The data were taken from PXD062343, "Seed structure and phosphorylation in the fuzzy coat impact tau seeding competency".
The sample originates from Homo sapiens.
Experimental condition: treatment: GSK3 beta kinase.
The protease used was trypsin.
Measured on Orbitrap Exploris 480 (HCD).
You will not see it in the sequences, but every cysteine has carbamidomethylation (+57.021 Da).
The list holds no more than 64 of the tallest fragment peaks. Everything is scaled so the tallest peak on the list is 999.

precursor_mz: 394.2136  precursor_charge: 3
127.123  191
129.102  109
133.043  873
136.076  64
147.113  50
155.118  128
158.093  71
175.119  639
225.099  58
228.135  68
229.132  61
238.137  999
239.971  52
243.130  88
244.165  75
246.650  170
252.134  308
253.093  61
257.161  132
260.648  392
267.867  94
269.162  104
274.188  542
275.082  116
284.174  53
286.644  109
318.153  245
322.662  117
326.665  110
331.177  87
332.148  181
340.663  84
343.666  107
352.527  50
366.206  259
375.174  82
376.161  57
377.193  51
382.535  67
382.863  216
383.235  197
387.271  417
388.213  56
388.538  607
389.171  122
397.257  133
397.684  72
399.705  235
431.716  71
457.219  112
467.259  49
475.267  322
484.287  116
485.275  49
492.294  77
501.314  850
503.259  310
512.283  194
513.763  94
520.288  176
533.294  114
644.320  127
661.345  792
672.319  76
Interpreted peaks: 133.04 imm. C(cam), 501.31 y4, 661.35 y5, 175.12 y1, 388.54 parent-17(3+), 274.19 y2, 387.27 y3, 260.65 b4(2+), 503.26 b4-17, 252.13 b4-17(2+), 366.21 b3-17, 399.71 y6(2+), 127.12 a1, 332.15 b5-17(2+), 520.29 b4, 257.16 y2-17, 155.12 b1, 644.32 y5-17, 389.17 b6-17(2+), 322.66 y5-17(2+), 275.08 int. CN, 484.29 y4-17, 457.22 y7(2+), 513.76 y8(2+), 331.18 y5(2+), 340.66 b5(2+), 492.29 a4, 397.68 b6(2+), 158.09 y1-17, 228.14 int. NI, 253.09 int. DH, 225.10 int. DH-28, 388.21 parent-18(3+)
Potential peptides: {"[+26.0157]-KLDHCNIVR": "90%"}
Modifications: an acetaldehyde adduct on the N-terminus
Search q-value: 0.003
Order not shown by the fragments: none